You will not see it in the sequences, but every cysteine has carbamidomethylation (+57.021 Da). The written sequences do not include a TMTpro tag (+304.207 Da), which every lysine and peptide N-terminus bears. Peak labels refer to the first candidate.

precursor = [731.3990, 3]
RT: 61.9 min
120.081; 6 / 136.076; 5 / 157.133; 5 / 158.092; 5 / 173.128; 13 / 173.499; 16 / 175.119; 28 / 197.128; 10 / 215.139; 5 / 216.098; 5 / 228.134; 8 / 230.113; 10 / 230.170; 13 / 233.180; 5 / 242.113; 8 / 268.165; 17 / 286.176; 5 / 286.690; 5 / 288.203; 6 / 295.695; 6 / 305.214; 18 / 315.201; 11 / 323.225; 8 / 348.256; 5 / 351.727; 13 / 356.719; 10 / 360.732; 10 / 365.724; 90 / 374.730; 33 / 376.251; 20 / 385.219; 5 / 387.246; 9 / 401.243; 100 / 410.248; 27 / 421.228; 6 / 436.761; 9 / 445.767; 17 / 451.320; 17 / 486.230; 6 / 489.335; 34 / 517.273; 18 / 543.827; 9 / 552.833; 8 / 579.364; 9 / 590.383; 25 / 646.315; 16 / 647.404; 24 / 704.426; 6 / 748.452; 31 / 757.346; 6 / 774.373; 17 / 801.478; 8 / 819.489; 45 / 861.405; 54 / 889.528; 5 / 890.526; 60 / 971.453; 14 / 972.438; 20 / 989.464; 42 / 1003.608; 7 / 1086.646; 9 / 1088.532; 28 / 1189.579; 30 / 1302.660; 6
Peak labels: [(175.119, "y1"), (288.203, "y2"), (517.273, "y4"), (646.315, "y5"), (774.373, "y6"), (861.405, "y7"), (989.464, "y8"), (1088.532, "y9"), (1189.579, "y10"), (1302.660, "y11"), (376.251, "b1"), (489.335, "b2"), (590.383, "b3"), (647.404, "b4"), (748.452, "b5"), (819.489, "b6"), (890.526, "b7"), (1003.608, "b8"), (158.092, "y1-NH3"), (385.219, "y3-NH3"), (757.346, "y6-NH3"), (971.453, "y8-H2O"), (972.438, "y8-NH3"), (486.230, "y8-H2O++"), (801.478, "b6-H2O"), (1086.646, "b9-H2O"), (348.256, "a1"), (197.128, "int(LT-H2O)"), (215.139, "int(LT)"), (216.098, "int(QS)"), (228.134, "int(VQ)"), (230.113, "int(GTA)"), (268.165, "int(ALT-H2O)"), (286.176, "int(ALT)"), (305.214, "tag ion")]
Candidates: {"ALTGTAALTVQSQEDNLR": "99%"}
Modifications: only the fixed ones; Elemental formula: C86[13C]7H159N25[15N]2O33; Theoretical neutral mass: 2191.1769 Da; Explained intensity: 58%; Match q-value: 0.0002; Organism: Rattus norvegicus; Measured neutral mass: 2191.175 Da

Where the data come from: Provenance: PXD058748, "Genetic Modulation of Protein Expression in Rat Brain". The analysed material came from Rattus norvegicus. Conditions of this sample: material: whole brain. enzyme=trypsin. The peptide ions were fragmented by HCD; the mass spectrometer was Orbitrap Fusion.